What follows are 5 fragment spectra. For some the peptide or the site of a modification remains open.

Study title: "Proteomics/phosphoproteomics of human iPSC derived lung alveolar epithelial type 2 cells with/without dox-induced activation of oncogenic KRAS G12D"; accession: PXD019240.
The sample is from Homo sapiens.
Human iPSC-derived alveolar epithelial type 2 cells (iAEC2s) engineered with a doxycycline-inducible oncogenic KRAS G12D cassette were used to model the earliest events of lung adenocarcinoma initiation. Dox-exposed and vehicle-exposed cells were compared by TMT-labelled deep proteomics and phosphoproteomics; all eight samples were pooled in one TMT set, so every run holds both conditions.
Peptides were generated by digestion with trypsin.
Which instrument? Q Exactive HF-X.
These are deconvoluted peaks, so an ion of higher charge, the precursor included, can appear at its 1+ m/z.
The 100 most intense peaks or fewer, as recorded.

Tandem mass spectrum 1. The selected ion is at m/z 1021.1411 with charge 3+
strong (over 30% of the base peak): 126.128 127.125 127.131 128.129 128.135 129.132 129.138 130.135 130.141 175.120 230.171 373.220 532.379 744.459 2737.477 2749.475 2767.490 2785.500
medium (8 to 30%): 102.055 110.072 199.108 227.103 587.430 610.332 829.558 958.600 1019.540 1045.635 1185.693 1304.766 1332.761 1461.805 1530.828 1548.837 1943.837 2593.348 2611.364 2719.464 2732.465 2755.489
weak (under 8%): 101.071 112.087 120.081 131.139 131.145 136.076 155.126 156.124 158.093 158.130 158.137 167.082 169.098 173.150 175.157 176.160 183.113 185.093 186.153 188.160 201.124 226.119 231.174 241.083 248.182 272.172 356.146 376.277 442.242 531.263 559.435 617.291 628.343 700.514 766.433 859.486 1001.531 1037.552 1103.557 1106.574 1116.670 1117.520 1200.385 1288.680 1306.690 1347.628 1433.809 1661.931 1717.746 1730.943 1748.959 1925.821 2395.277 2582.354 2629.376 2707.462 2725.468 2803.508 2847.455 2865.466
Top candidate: (+229.16)-K(+229.16)LEESASFES(+79.97)LS(+79.97)PSSRPAS(+79.97)PTR
Probability: 0.30
Also possible: (+229.16)-K(+229.16)LEESAS(+79.97)FESLS(+79.97)PSSRPAS(+79.97)PTR, 0.20; (+229.16)-K(+229.16)LEESASFESLS(+79.97)PSS(+79.97)RPAS(+79.97)PTR, 0.15; (+229.16)-K(+229.16)LEESASFESLS(+79.97)PS(+79.97)SRPAS(+79.97)PTR, 0.10
The peaks do not settle the modification site.
Labelled peaks, assuming the first: 129.132 tag reporter | 128.129 tag reporter | 127.131 tag reporter | 230.171 intact tag | 127.125 tag reporter | 130.141 tag reporter | 130.135 tag reporter | 126.128 tag reporter | 129.138 tag reporter | 175.120 y1 | 373.220 y3 | 128.135 tag reporter | 1461.805 b9-H2O | 1548.837 b10-H3PO4 | 610.332 y6-H3PO4 | 1185.693 b7-H2O | 1045.635 b5 | 587.430 b1 | 958.600 b4 | 829.558 b3 | 1332.761 b8-H2O | 102.055 imm(E) | 1116.670 b6 | 120.081 imm(F) | 112.087 imm(R-NH3) | 1037.552 y10-H3PO4 | 231.174 intact tag isotope | 766.433 y7-H3PO4 | 131.139 tag reporter | 158.093 y1-NH3 | 131.145 tag reporter | 700.514 b2 | 559.435 a1 | 1117.520 y10-H2O | 442.242 y4-H3PO4 | 1661.931 b11-H3PO4

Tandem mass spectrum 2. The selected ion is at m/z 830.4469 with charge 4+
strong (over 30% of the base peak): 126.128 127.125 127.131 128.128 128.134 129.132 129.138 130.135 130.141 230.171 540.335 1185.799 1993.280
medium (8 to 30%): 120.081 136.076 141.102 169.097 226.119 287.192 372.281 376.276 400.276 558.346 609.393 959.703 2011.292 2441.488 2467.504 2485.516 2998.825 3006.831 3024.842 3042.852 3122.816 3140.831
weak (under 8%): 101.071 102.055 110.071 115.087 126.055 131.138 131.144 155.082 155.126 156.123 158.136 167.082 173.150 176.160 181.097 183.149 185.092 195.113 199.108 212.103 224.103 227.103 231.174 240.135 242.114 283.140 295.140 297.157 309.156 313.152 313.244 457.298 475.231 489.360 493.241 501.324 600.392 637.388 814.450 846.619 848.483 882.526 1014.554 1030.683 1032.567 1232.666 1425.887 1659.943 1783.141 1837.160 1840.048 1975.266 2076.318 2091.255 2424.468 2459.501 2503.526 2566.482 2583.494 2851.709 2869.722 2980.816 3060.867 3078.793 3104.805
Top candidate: (+229.16)-GIGT(+79.97)PPNTT(+79.97)PIK(+229.16)NGS(+79.97)PEIK(+229.16)LK(+229.16)
Probability: 0.60
Also possible: (+229.16)-GIGT(+79.97)PPNT(+79.97)TPIK(+229.16)NGS(+79.97)PEIK(+229.16)LK(+229.16), 0.20; (+229.16)-GIGTPPNT(+79.97)T(+79.97)PIK(+229.16)NGS(+79.97)PEIK(+229.16)LK(+229.16), 0.15
The peaks do not settle the modification site.
Protein: Histone-lysine N-methyltransferase NSD2 (NSD2, O96028)
Position in protein: 107-127
Labelled peaks, assuming the first: 540.335 b4-H3PO4 | 1185.799 y6 | 129.132 tag reporter | 127.131 tag reporter | 230.171 intact tag | 128.128 tag reporter | 130.141 tag reporter | 1993.280 y12-H3PO4 | 126.128 tag reporter | 127.125 tag reporter | 130.135 tag reporter | 129.138 tag reporter | 128.134 tag reporter | 376.276 y1 | 959.703 y4 | 287.192 b1 | 400.276 b2 | 372.281 a2 | 846.619 y3 | 457.298 b3 | 600.392 int(EIK(+229.16)) | 2091.255 y12 | 489.360 y2 | 309.156 int(PPN) | 637.388 b5-H3PO4 | 131.144 tag reporter | 231.174 intact tag isotope | 1783.141 y10-H3PO4 | 131.138 tag reporter | 295.140 int(PNT-H2O) | 102.055 imm(E) | 2583.494 y17-H3PO4 | 313.152 int(PNT) | 848.483 b7-H3PO4 | 1425.887 y9-H3PO4

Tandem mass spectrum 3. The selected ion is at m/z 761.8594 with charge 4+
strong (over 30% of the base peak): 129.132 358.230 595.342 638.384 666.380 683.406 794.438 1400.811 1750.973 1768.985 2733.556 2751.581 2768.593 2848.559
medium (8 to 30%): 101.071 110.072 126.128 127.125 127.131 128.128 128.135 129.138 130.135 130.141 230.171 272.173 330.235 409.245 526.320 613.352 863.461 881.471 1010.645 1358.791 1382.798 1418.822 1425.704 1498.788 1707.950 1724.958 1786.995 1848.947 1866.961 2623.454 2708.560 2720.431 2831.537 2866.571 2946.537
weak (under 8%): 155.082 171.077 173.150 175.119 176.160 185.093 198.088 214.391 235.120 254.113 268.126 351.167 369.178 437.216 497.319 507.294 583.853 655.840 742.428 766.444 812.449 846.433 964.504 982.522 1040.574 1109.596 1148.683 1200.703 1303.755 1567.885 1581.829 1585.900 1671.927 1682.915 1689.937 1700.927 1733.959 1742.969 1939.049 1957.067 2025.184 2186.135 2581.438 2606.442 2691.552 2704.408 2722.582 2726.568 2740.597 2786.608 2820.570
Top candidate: unknown

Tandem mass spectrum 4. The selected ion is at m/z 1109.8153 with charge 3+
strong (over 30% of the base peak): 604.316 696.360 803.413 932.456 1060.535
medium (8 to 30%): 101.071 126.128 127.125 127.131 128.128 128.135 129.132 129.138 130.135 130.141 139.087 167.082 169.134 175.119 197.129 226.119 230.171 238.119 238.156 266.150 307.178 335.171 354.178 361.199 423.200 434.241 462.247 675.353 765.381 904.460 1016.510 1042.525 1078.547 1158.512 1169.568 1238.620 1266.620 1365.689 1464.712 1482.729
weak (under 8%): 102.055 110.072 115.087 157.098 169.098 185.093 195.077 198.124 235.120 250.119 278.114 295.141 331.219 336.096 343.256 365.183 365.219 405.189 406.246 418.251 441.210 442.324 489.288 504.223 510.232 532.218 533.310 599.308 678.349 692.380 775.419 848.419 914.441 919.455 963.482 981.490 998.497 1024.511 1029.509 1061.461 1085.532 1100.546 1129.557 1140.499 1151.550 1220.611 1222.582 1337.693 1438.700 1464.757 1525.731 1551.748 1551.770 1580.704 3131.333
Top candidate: (+229.16)-TSADAQEPAS(+79.97)PVVSPQQS(+79.97)PPTS(+79.97)PHTWR
Probability: 0.85
Also possible: (+229.16)-TSADAQEPAS(+79.97)PVVS(+79.97)PQQSPPTS(+79.97)PHTWR, 0.05; (+229.16)-TSADAQEPASPVVS(+79.97)PQQS(+79.97)PPTS(+79.97)PHTWR, 0.05
The peaks do not settle the modification site.
Mods: a TMT 6/10/11-plex tag on the N-terminus, phosphorylation on S10, phosphorylation on S18 and phosphorylation on S22
Chemical formula: C131[13C]4H211N37[15N]O54P3
Monoisotopic mass: 3326.4250 Da
Precursor error: -0.3 ppm
Intensity explained: 70%
Protein: RalBP1-associated Eps domain-containing protein 1 (REPS1, Q96D71)
Position in protein: 153-179
Order not shown by the fragments: S10-S18, P20-S22
Labelled peaks, assuming the first: 932.456 b7 | 604.316 b4 | 696.360 y5 | 803.413 b6 | 1060.535 y9-H3PO4 | 1158.512 y9 | 675.353 b5 | 175.119 y1 | 226.119 int(PQ) | 1169.568 b10-H3PO4 | 230.171 intact tag | 129.132 tag reporter | 765.381 y6-H3PO4 | 361.199 y2 | 128.128 tag reporter | 904.460 a7 | 1266.620 b11-H3PO4 | 127.125 tag reporter | 127.131 tag reporter | 130.135 tag reporter | 462.247 y3 | 169.134 int(PV-CO) | 130.141 tag reporter | 126.128 tag reporter | 167.082 int(SP-H2O) | 129.138 tag reporter | 1365.689 b12-H3PO4 | 197.129 int(PV) | 354.178 int(PQQ) | 128.135 tag reporter | 101.071 imm(Q) | 331.219 b1 | 963.482 y8-H3PO4 | 336.096 int(PAS(+79.97)) | 489.288 b3 | 775.419 a6 | 914.441 b7-H2O | 1464.757 b13-H3PO4 | 1140.499 y9-H2O | 1100.546 b9 | 418.251 b2 | 157.098 int(SP-CO) | 1061.461 y8 | 1029.509 b8 | 678.349 y5-H2O | 185.093 int(SP) | 198.124 int(PQ-CO) | 1580.704 y13-H3PO4 | 235.120 int(PH) | 532.218 int(PAS(+79.97)PV) | 110.072 imm(H) | 441.210 int(SPQQ) | 599.308 y4 | 169.098 int(PA) | 102.055 imm(E)

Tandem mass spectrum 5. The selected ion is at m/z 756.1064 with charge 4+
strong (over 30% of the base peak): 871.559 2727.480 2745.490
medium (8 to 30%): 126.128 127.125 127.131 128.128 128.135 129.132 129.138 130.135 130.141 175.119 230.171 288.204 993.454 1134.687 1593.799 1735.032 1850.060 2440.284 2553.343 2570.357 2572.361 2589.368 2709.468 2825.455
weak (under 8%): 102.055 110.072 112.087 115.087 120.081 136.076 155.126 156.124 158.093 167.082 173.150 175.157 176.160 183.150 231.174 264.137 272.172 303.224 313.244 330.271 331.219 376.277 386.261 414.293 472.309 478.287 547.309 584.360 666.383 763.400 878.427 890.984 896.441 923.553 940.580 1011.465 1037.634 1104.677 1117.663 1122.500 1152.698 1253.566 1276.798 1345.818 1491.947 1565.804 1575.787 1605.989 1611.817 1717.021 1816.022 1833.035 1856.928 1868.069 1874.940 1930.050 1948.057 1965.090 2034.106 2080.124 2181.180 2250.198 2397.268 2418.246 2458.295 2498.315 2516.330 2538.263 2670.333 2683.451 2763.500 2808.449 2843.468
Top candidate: unassigned